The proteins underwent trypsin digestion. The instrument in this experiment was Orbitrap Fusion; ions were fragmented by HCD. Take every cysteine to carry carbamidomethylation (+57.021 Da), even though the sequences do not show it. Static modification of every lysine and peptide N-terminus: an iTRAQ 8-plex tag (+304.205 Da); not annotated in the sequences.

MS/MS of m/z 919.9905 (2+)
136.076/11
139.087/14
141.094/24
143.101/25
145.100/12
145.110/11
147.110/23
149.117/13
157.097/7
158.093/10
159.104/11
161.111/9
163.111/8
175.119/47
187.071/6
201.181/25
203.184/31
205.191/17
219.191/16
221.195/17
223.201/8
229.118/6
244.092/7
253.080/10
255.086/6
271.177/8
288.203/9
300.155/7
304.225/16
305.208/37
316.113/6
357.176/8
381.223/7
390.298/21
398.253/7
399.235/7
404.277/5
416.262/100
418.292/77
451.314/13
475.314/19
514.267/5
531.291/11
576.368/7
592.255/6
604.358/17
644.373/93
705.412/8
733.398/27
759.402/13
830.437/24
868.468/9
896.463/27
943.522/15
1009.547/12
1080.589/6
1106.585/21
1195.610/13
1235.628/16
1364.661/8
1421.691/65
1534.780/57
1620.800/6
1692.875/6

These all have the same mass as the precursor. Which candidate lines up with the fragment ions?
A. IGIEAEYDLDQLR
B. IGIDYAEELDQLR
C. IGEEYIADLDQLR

C; IGEEYIADLDQLR. Count the b and y ions that match: 12 for A, 10 for B and 20 for C.

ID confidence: near certain, 99%
Fragment ions: 175.12 y1+ +R | 288.20 y2+ +L | 416.26 y3+ +Q | 531.29 y4+ +D | 644.37 y5+ +L | 759.40 y6+ +D | 830.44 y7+ +A | 943.52 y8+ +I | 1106.59 y9+ +Y | 1235.63 y10+ +E | 1364.66 y11+ +E | 1421.69 y12+ +G | 418.29 b1+ +I | 475.31 b2+ +G | 604.36 b3+ +E | 733.40 b4+ +E | 896.46 b5+ +Y | 1009.55 b6+ +I | 1080.59 b7+ +A | 1195.61 b8+ +D | 158.09 y1-NH3+ | 271.18 y2-NH3+ | 398.25 y3-H2O+ | 399.24 y3-NH3+ | 514.27 y4-NH3+ | 390.30 a1+ | 576.37 a3+ | 705.41 a4+ | 868.47 a5+ | 187.07 int. GE | 229.12 int. DL | 244.09 int. DQ | 300.16 int. IAD | 316.11 int. GEE | 357.18 int. LDQ | 136.08 imm. Y